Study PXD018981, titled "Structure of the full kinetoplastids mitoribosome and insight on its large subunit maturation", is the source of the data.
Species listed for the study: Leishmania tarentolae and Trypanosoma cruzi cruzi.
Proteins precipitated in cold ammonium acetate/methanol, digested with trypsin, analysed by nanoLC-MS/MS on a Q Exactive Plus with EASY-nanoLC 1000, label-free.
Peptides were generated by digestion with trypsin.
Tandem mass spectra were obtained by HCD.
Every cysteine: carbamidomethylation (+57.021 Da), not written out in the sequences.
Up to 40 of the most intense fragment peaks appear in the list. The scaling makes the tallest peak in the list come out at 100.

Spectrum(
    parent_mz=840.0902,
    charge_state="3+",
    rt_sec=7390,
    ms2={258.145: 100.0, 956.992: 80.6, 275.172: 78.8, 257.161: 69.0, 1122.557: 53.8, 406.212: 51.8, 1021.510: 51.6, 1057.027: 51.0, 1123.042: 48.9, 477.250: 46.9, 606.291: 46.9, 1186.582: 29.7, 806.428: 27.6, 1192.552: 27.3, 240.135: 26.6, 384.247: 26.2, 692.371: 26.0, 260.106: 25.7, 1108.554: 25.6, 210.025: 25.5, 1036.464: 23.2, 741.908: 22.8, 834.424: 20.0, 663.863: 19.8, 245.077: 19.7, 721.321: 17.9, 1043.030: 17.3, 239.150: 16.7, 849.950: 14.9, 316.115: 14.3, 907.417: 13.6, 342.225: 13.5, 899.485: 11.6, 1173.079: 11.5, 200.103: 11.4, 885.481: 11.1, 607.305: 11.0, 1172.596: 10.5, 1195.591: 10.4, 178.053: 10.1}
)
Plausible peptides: {"ARRPPMGAGFATLGVESVDEAMQK": "high, 99%"}
Modifications: none | Chemical formula: C107H176N32O34S2 | Theoretical neutral mass: 2517.2468 Da | Backbone bonds with an ion: 12 of 23 | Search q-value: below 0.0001 | Species: Leishmania tarentolae | Measured neutral mass: 2517.249 Da | Residues whose order the peaks leave open: A1-R3, P4-L13
Peak identities:
- 245.077: internal DE
- 257.161: y(2)-18
- 258.145: y(2)-17
- 260.106: internal MQ
- 275.172: y(2)
- 316.115: internal DEA
- 384.247: b(3)
- 406.212: y(3)
- 477.250: y(4)
- 606.291: y(5)
- 663.863: b(13)^2
- 692.371: b(14)^2
- 721.321: y(6)
- 741.908: b(15)^2
- 806.428: b(16)^2
- 834.424: precursor-17^3
- 849.950: b(17)^2
- 899.485: b(18)^2
- 907.417: y(8)
- 956.992: b(19)^2
- 1021.510: b(20)^2
- 1036.464: y(9)
- 1057.027: b(21)^2
- 1122.557: b(22)^2
- 1186.582: b(23)^2
- 1192.552: y(11)